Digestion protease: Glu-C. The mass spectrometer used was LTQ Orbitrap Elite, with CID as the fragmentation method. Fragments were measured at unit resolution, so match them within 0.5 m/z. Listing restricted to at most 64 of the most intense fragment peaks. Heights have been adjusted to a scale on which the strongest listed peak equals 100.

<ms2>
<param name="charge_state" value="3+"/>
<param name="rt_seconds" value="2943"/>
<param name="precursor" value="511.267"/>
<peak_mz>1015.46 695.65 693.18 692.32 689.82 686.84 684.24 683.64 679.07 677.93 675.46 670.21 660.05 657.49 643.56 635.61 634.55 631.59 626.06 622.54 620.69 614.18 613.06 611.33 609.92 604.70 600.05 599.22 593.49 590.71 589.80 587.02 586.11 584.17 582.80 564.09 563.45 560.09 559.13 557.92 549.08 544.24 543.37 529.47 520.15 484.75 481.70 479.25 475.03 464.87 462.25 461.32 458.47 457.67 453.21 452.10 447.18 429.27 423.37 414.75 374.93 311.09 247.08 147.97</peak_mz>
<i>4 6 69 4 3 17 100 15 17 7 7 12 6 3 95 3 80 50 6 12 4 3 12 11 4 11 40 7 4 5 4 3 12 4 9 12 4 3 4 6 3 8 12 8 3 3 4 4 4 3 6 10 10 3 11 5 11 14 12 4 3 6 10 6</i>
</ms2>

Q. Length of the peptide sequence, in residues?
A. Residue count: 14.

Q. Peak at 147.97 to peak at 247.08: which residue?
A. They sit 99.11 apart, and that matches valine (V) (residue mass 99.07).

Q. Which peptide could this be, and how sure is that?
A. AAQPKDLSHHLSVE (prob. 99%)

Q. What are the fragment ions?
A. 147.97 (y1); 247.08 (y2); 429.27 (y4-H2O or b12 3+); 447.18 (y4); 461.32 (y8 2+); 479.25 (b5-NH3); 543.37 (b10 2+); 582.80 (y10 2+); 584.17 (y5); 600.05 (b11 2+); 611.33 (b6); 622.54 (y11-H2O 2+); 631.59 (y11 2+); 634.55 (b12-H2O 2+); 643.56 (b12 2+); 684.24 (b13-H2O 2+ or b13-NH3 2+); 686.84 (y12-NH3 2+ or y12-H2O 2+); 693.18 (b13 2+)

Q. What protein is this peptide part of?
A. Aromatic amino acid aminotransferase C56E4.03 (SPAC56E4.03, O14192), residues 2 to 15.

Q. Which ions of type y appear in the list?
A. y1, y2, y4, y5, y8, y10 and y11.